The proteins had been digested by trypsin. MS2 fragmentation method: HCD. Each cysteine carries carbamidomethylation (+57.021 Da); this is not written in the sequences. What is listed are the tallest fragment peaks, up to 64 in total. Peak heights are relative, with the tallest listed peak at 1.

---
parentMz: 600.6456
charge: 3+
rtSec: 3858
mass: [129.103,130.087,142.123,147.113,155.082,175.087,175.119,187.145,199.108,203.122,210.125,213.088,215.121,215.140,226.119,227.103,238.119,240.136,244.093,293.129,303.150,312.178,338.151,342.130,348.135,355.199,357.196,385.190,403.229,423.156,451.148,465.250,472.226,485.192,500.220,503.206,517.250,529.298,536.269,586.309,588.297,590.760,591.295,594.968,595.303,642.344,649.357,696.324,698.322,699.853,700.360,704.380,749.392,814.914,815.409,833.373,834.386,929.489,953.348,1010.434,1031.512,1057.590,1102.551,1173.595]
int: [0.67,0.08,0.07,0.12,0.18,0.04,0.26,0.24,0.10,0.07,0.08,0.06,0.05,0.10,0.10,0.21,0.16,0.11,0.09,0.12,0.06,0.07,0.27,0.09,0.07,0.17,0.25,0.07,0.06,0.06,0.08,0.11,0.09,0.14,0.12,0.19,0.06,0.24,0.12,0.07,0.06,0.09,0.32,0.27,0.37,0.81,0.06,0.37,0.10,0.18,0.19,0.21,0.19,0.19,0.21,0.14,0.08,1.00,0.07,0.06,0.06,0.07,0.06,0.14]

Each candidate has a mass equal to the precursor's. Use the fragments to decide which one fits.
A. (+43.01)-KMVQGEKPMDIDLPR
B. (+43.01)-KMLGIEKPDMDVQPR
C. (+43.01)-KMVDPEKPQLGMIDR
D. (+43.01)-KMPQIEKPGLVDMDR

The answer is (+43.01)-KMVDPEKPQLGMIDR, option C. Ion types: b and y; matched: 5 for A, 4 for B, 14 for C and 4 for D.

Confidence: confident, 99%
Ion assignments: y1 (175.119), internal-PE-CO (199.108), internal-DP (213.088), internal-PQ (226.119), internal-PE (227.103), b2 (303.150), internal-DPE (342.130), internal-PEK (355.199), b3-NH3 (385.190), y3 (403.229), y8^2 (465.250), b4-NH3 (500.220), b4 (517.250), y9^2 (529.298), y5 (591.295), parent-NH3^3 (594.968), parent-NH3^3+i (595.303), y11^2 (642.344), y12^2 (699.853), y12^2+i (700.360), y6 (704.380), y13^2 (749.392), y14^2 (814.914), y7-NH3 (815.409), y8 (929.489), y9 (1057.590)